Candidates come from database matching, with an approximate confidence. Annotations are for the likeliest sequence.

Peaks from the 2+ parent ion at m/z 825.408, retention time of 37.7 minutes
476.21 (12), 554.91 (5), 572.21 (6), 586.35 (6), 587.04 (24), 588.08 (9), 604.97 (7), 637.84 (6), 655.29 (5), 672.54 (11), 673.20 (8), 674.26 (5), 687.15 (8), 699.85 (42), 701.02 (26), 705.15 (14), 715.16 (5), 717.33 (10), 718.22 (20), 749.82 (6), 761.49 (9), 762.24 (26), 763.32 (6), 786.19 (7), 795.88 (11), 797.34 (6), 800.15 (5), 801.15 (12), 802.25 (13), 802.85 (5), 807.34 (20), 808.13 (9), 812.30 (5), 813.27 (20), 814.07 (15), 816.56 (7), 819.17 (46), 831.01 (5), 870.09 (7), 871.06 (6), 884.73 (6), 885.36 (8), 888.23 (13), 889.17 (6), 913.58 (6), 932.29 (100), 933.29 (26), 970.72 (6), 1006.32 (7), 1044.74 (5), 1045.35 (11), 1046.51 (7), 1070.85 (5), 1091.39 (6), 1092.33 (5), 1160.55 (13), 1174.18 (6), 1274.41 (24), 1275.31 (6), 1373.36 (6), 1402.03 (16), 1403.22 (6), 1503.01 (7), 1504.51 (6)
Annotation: 476.21 y4 | 705.15 y6 +ND | 762.24 y7 +G | 819.17 y8 +G | 932.29 y9 +L | 1045.35 y10 +I | 1160.55 y11 +D | 1274.41 y12 +N | 637.84 y12 2+ | 604.97 b5 | 718.22 b6 +I | 888.23 b8 +LG | 801.15 y8-H2O | 802.25 y8-NH3 | 587.04 b5-H2O | 813.27 b7-H2O | 687.15 y6-H2O or y13 2+ | 763.32 y7 isotope | 889.17 b8 isotope | 933.29 y9 isotope | 1046.51 y10 isotope | 1275.31 y12 isotope
Assignment: EFVNDILGGNDDITK (0.99)
Modifications: none
Backbone bonds with an ion: 8 of 14
Organism: Trichococcus patagoniensis

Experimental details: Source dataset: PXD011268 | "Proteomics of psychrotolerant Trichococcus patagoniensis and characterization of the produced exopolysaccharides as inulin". Material from Trichococcus patagoniensis was analysed. Recorded for this sample: strain: DSM 18806T; material: cells; treatment: growth at 0 °C; extract: French press lysate, in-gel tryptic digest; fraction: gel slice c. The digest was prepared with trypsin. Mass spectrometer LTQ Orbitrap, fragmentation CID. Fragment masses are of low resolution, good to about 0.5 m/z.